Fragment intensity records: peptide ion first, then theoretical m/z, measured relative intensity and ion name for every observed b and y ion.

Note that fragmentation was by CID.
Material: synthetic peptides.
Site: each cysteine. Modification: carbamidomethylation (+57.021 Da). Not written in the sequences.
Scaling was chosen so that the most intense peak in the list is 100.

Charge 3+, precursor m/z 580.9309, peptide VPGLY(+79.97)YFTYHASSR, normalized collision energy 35
197.128;8 (b2)
279.143;25 (y5²⁺)
349.183;17 (y3)
360.675;8 (y6²⁺)
420.220;42 (y4)
484.733;8 (y8²⁺)
557.279;33 (y5)
566.265;25 (y9²⁺)
661.286;17 (b10²⁺)
687.779;58 (y10²⁺)
720.342;8 (y6)
744.321;17 (y11²⁺)
772.832;92 (y12²⁺)
773.327;100 (b6)
821.390;50 (y7)

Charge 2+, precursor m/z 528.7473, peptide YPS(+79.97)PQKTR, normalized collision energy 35
175.119;3 (y1)
261.123;10 (b2)
266.664;1 (y4²⁺)
276.167;11 (y2)
315.190;23 (y5²⁺)
398.689;100 (y6²⁺)
404.262;11 (y3)
428.122;17 (b3)
447.216;26 (y7²⁺)
629.373;54 (y5)
653.233;4 (b5)
781.328;7 (b6)
796.371;7 (y6)
882.376;1 (b7)

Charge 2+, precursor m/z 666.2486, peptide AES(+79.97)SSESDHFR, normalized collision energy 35
201.087;6 (b2)
322.187;45 (y2)
368.085;22 (b3)
439.194;4 (y7²⁺)
455.117;3 (b4)
459.246;100 (y3)
482.710;63 (y8²⁺)
505.659;4 (b9²⁺)
542.149;5 (b5)
566.209;81 (y9²⁺)
574.273;37 (y4)
579.193;7 (b10²⁺)
630.730;24 (y10²⁺)
661.305;14 (y5)
671.192;2 (b6)
758.224;3 (b7)
790.348;29 (y6)
873.251;13 (b8)
877.380;46 (y7)
964.412;89 (y8)
1010.310;11 (b9)
1131.410;4 (y9)
1157.378;11 (b10)

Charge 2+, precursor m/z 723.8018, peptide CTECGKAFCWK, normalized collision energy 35
262.086;14 (b2)
333.192;29 (y2)
356.168;3 (y5²⁺)
391.128;20 (b3)
404.160;2 (b7²⁺)
420.215;1 (y6²⁺)
448.726;3 (y7²⁺)
477.694;7 (b8²⁺)
493.223;57 (y3)
528.741;22 (y8²⁺)
551.159;14 (b4)
557.709;6 (b9²⁺)
593.263;30 (y9²⁺)
608.180;9 (b5)
640.291;66 (y4)
643.786;34 (y10²⁺)
650.749;13 (b10²⁺)
711.328;100 (y5)
736.275;11 (b6)
807.312;22 (b7)
839.423;18 (y6)
896.445;74 (y7)
954.381;38 (b8)
1056.475;75 (y8)
1114.411;39 (b9)
1185.518;40 (y9)
1286.566;3 (y10)
1300.491;25 (b10)

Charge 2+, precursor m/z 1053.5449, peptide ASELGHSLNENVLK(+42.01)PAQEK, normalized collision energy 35
404.214;2 (y3)
475.251;3 (y4)
572.304;94 (y5)
595.283;8 (b6)
682.315;4 (b7)
682.844;2 (b13²⁺)
742.409;24 (y6)
767.897;2 (b14²⁺)
795.400;5 (b8)
816.423;3 (b15²⁺)
824.936;10 (y14²⁺)
853.447;8 (y15²⁺)
855.493;16 (y7)
909.442;9 (b9)
915.971;2 (b17²⁺)
954.562;6 (y8)
974.510;5 (y17²⁺)
980.492;3 (b18²⁺)
1018.026;1 (y18²⁺)
1038.485;9 (b10)
1068.605;6 (y9)
1152.528;6 (b11)
1197.647;5 (y10)
1251.596;16 (b12)
1311.690;11 (y11)
1364.680;22 (b13)
1424.774;7 (y12)
1511.806;17 (y13)
1534.786;100 (b14)
1702.876;3 (b16)
1705.887;1 (y15)
1830.934;2 (b17)

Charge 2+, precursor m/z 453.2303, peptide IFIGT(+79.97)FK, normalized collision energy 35
261.160;48 (b2)
294.181;3 (y2)
323.154;1 (y5²⁺)
374.244;7 (b3)
396.688;2 (y6²⁺)
431.265;2 (b4)
532.217;19 (y4)
612.279;3 (b5)
645.301;100 (y5)
792.369;10 (y6)

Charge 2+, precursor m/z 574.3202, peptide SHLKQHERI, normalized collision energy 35
225.098;64 (b2)
288.203;15 (y2)
338.182;64 (b3)
405.733;1 (y6²⁺)
417.246;16 (y3)
462.275;22 (y7²⁺)
466.277;11 (b4)
508.773;24 (b8²⁺)
530.804;41 (y8²⁺)
554.305;53 (y4)
594.336;9 (b5)
682.363;100 (y5)
731.395;9 (b6)
810.458;99 (y6)
860.437;24 (b7)
923.542;89 (y7)